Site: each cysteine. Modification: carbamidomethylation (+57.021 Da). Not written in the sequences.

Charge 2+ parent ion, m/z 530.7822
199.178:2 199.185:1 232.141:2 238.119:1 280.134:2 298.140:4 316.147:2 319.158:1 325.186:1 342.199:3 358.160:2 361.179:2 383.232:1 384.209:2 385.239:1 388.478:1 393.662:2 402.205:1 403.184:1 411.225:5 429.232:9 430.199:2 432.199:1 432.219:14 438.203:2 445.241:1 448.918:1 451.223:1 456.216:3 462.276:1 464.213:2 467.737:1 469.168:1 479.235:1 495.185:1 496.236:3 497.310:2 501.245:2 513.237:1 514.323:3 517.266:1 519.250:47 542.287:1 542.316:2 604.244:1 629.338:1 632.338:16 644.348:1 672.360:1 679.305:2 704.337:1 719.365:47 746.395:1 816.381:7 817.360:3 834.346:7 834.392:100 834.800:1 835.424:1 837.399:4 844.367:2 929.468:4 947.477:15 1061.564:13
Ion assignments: {"232.14": "y2", "361.18": "y3", "432.22": "y4", "519.25": "y5", "632.34": "y6", "719.37": "y7", "834.39": "y8", "947.48": "y9", "342.20": "b3", "429.23": "b4", "542.32": "b5", "629.34": "b6", "501.25": "y5-H2O", "816.38": "y8-H2O", "817.36": "y8-NH3", "929.47": "y9-H2O", "411.23": "b4-H2O", "199.18": "a2", "514.32": "a5", "298.14": "internal-LDS-H2O", "316.15": "internal-LDS"}
First choice: LLDSLSAEGR (prob. 99%)
Modifications: none | Formula: C44H77N13O17 | Intensity explained: 78% | Cleavages seen: 8 of 9 | From protein: ABC transporter related (Amuc_0055, B2ULB2) | Location: 201-210 | Protein's organism: Akkermansia muciniphila | Observed mass: 1059.550 Da | Order taken from the database: G9-R10

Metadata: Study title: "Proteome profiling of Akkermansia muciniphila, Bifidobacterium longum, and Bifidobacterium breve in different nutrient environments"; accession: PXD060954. Sample: Akkermansia muciniphila ATCC BAA-835. The sample: strain: ATCC BAA-835; treatment: monoculture; medium: BHI base medium; material: cell pellet; time: 24 h. Digestion enzyme: trypsin. Instrument used: timsTOF Pro.